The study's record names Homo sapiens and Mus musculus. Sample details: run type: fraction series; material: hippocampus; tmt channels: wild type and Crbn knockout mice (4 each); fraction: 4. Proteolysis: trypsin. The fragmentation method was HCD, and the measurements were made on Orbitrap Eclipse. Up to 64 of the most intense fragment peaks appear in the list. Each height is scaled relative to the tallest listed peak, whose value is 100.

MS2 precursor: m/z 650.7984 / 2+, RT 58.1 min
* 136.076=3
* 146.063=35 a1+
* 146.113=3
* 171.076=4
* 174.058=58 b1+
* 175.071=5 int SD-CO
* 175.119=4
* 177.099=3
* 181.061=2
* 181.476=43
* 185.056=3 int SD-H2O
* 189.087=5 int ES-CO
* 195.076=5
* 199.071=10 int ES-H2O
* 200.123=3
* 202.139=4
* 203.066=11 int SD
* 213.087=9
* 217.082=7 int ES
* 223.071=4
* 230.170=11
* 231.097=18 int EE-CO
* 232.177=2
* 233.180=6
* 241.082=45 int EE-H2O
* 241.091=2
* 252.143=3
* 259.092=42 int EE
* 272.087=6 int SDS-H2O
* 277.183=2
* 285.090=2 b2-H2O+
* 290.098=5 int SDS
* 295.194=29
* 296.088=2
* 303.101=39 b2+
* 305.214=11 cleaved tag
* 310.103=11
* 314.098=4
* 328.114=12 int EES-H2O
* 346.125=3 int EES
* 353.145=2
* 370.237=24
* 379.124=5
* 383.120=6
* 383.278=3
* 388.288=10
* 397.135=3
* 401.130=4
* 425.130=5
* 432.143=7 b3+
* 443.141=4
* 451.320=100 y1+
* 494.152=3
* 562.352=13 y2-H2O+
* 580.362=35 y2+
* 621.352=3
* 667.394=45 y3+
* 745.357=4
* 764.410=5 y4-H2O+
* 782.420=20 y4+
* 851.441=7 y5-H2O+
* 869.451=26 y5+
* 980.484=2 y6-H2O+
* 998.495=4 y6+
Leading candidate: [Acetyl]-MEESDSEK[TMTpro]
Confidence: very strong, 99%
Modifications: acetylation on the N-terminus and a TMTpro tag on K8 | Calculated mass: 1299.5825 Da | Error: -0.2 ppm | Share of listed intensity explained: 71% | Bonds covered: 7 of 7 | Measured neutral mass: 1299.582 Da